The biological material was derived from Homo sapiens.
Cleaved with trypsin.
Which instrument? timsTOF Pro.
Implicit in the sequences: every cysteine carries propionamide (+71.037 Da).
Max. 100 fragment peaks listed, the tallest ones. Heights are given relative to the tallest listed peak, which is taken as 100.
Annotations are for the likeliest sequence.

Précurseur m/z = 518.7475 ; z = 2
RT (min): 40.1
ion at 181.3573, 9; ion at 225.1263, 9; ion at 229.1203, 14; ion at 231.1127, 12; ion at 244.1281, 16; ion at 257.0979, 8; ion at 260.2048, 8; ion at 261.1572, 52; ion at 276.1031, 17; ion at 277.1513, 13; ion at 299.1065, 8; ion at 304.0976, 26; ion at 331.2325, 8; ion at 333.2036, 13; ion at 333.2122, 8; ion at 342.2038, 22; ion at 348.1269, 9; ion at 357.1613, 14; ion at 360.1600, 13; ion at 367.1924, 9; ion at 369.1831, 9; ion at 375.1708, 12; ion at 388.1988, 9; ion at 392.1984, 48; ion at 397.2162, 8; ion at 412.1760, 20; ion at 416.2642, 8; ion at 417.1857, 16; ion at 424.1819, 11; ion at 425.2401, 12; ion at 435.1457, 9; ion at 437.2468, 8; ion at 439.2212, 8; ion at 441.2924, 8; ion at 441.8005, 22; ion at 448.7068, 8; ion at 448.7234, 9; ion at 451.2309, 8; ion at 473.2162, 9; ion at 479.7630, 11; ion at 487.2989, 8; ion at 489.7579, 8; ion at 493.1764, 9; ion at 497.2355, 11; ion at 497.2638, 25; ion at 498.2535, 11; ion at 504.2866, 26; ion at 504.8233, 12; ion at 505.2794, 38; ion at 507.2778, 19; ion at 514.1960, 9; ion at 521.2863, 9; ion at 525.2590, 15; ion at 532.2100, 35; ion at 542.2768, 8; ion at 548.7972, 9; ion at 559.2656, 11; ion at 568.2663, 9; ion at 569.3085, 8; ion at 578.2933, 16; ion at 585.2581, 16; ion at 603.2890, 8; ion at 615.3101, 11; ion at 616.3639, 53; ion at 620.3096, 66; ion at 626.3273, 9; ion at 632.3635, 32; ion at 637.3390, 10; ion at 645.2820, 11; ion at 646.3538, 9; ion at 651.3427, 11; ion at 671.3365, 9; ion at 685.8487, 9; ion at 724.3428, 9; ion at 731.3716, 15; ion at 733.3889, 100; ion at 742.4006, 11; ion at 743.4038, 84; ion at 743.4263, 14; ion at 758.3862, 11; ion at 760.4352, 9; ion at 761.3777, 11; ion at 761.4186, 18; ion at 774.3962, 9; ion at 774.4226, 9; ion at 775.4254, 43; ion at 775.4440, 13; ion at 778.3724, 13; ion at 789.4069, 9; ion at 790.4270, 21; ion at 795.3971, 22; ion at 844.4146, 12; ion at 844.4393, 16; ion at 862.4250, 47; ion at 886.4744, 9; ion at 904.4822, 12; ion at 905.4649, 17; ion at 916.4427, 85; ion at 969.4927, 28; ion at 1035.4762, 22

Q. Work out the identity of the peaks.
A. 261.1572 y2 +NK | 392.1984 y3 +M | 505.2794 y4 +I | 620.3096 y5 +D | 733.3889 y6 +L | 367.1924 y6^2+ | 862.4250 y7 +E | 304.0976 b2 +CE | 417.1857 b3 +L | 532.2100 b4 +D | 645.2820 b5 +I | 244.1281 y2-NH3 | 375.1708 y3-NH3 | 603.2890 y5-NH3 | 844.4146 y7-H2O | 514.1960 b4-H2O | 276.1031 a2 | 342.2038 int LDI | 360.1600 int DIM

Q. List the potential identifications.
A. CELDIMNK
Match probability: 99%
Alternatives: nothing close

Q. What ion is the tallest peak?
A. Ion: y6. m/z: 733.3889. Corresponds to the last 6 residues (LDIMNK), charge 1+.

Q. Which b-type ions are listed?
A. b2, b3, b4 and b5.

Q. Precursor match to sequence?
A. We calculate m/z 518.7437, so the error is +7.3 ppm.